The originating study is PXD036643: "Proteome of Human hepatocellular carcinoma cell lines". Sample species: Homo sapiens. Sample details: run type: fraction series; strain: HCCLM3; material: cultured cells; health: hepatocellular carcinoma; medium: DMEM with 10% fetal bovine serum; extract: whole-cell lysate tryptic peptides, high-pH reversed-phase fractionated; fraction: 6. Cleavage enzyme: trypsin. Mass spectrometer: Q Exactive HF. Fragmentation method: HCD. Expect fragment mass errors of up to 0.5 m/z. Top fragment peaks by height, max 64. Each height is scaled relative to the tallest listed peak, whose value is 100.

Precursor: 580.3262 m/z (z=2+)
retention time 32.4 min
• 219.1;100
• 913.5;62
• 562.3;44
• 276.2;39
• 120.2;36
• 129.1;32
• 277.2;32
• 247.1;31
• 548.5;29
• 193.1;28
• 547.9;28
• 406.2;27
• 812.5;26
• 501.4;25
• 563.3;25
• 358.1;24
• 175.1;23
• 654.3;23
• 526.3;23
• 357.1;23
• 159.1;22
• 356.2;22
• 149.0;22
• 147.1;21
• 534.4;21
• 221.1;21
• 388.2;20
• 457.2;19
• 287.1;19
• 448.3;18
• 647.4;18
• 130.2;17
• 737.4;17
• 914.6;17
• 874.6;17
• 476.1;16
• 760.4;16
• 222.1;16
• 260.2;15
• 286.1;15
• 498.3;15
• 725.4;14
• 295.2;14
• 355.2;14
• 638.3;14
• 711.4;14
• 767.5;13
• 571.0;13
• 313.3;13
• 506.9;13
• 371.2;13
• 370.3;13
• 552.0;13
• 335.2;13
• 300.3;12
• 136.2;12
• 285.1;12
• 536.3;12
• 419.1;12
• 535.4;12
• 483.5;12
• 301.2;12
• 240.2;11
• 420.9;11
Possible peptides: {"FVTSSHLQLK": "99%"}
Modifications: none
Elemental formula: C53H86N14O15
Share of listed intensity explained: 32%
Cleavages seen: 9 of 9
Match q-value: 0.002
Precursor neutral mass: 1158.638 Da
Specificity: one end was not made by the enzyme
Order taken from the database: none
Ion assignments:
219.1	a2
913.5	y8
129.1	y1-H2O
247.1	b2
812.5	y7
501.4	y4
147.1	y1
388.2	y3
457.2	y8(2+)
914.6	y8+i
260.2	y2
725.4	y6
638.3	y5
506.9	y9(2+)
371.2	y3-NH3
370.3	y3-H2O